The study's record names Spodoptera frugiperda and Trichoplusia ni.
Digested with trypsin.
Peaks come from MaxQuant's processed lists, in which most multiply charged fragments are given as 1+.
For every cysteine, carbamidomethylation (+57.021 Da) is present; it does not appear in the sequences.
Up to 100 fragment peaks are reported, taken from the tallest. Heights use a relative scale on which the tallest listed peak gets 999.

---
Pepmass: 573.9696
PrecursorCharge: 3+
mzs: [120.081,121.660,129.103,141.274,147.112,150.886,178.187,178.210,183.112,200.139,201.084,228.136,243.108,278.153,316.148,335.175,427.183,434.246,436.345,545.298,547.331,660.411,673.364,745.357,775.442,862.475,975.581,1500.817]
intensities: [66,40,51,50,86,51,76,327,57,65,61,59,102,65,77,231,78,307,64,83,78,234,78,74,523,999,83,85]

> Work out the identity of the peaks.
129.103 = y1-H2O, 147.112 = y1, 200.139 = a2, 228.136 = b2, 243.108 = int. NQ, 278.153 = y2, 335.175 = y3, 434.246 = y4, 545.298 = y10 2+, 547.331 = y5, 660.411 = y6, 745.357 = b7, 775.442 = y7, 862.475 = y8

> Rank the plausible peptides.
INQSSTNLSDLLVGMK
Probability correct: 99%

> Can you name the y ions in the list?
y1, y2, y3, y4, y5, y6, y7, y8 and y10.